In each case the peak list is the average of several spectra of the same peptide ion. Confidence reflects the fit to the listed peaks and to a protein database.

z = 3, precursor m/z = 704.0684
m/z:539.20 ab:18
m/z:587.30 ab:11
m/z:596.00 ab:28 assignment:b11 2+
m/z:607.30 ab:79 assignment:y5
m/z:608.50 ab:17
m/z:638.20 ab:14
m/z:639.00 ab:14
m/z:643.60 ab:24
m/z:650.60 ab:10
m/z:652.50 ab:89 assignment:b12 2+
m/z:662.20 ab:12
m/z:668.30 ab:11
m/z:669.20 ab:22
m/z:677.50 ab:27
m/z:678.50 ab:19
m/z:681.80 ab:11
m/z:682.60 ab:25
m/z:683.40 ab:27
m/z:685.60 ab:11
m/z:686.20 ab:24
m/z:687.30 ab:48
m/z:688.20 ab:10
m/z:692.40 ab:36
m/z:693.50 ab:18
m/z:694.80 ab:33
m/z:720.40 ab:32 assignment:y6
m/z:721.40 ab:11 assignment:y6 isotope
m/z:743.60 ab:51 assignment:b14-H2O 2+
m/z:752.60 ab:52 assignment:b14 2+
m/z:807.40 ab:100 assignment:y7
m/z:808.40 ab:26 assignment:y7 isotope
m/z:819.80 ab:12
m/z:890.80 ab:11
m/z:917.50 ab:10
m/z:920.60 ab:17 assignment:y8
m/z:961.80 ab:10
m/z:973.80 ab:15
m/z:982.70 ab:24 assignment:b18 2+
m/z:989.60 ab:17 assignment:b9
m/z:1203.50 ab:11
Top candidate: VLHLLEGQVSNLSLPSYIK - 90%
Modified residues: none; Monoisotopic mass: 2109.1834 Da; Intensity explained: 51%; Bond coverage: 6 of 18; Species: Schizosaccharomyces pombe

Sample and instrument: Biological source: Schizosaccharomyces pombe. These are CID spectra. Expect fragment mass errors of up to 0.5 m/z.